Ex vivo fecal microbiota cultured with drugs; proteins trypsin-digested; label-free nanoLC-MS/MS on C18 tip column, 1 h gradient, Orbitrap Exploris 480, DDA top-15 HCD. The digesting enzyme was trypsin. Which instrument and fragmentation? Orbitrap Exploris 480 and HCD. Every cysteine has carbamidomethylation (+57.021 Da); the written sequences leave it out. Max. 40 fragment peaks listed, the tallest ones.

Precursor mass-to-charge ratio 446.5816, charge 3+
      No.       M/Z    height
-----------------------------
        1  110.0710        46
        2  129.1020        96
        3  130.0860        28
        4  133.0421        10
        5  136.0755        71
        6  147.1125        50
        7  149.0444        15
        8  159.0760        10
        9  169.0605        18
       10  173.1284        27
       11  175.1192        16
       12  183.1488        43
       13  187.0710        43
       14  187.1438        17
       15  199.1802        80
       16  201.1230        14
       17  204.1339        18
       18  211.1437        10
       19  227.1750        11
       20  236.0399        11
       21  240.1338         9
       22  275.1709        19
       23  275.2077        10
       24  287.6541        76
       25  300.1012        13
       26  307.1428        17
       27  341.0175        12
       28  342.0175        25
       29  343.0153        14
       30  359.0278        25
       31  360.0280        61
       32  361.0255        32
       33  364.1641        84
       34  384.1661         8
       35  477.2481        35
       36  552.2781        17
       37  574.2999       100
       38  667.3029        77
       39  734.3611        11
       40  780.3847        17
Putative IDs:
- KVTVYDEVEKK (confidence 0.60)
- anything else (confidence 0.40)
Precursor neutral mass: 1336.723 Da
Marked peaks: 129.1020 -> y1-H2O, 130.0860 -> y1-NH3, 136.0755 -> immonium Y, 147.1125 -> y1, 211.1437 -> b2-NH3, 275.2077 -> y2
Apparently also in the isolation window: LIDGGYAGK, charge 2, m/z 447.24; its peaks: 204.1339 -> y2, 227.1750 -> b2, 275.1709 -> y3, 552.2781 -> y6, 667.3029 -> y7, 780.3847 -> y8